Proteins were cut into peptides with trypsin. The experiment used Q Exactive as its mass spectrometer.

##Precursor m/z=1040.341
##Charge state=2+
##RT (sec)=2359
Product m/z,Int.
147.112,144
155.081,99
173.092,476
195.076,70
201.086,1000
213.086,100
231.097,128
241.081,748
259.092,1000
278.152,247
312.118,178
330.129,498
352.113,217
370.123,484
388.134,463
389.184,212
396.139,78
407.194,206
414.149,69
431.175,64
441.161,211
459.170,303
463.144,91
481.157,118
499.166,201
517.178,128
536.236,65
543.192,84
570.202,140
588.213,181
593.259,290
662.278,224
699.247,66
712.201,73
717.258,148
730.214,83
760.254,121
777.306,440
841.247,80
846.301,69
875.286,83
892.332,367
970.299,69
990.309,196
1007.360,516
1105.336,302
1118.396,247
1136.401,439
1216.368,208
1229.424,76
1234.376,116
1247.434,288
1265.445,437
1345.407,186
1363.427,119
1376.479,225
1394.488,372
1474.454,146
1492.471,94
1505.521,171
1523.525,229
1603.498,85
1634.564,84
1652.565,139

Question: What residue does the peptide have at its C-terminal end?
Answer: K = lysine.

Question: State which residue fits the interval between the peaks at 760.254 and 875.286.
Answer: The gap amounts to 115.032; the matching residue is aspartate (D) at residue mass 115.027.

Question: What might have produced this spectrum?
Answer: AEEEEEEEDDDS[+79.9663]GEEMK
Chance of being right: 99%

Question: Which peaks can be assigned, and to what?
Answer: 147.112 -> y1 +K; 278.152 -> y2 +M; 407.194 -> y3 +E; 536.236 -> y4 +E; 593.259 -> y5 +G; 760.254 -> y6 +S[+79.9663]; 875.286 -> y7 +D; 990.309 -> y8 +D; 1105.336 -> y9 +D; 1234.376 -> y10 +E; 1363.427 -> y11 +E; 1492.471 -> y12 +E; 201.086 -> b2 +AE; 330.129 -> b3 +E; 459.170 -> b4 +E; 588.213 -> b5 +E; 717.258 -> b6 +E; 846.301 -> b7 +E; 389.184 -> y3-H2O; 662.278 -> y6-H3PO4; 777.306 -> y7-H3PO4; 892.332 -> y8-H3PO4; 1007.360 -> y9-H3PO4; 1136.401 -> y10-H3PO4; 1216.368 -> y10-H2O; 1265.445 -> y11-H3PO4; 1345.407 -> y11-H2O; 1394.488 -> y12-H3PO4; 1474.454 -> y12-H2O; 1523.525 -> y13-H3PO4; 1603.498 -> y13-H2O; 1652.565 -> y14-H3PO4; 312.118 -> b3-H2O; 441.161 -> b4-H2O; 570.202 -> b5-H2O; 699.247 -> b6-H2O; 173.092 -> a2; 431.175 -> a4; 231.097 -> int. EE-CO; 241.081 -> int. EE-H2O; 259.092 -> int. EE; 370.123 -> int. EEE-H2O; 388.134 -> int. EEE; 517.178 -> int. EEEE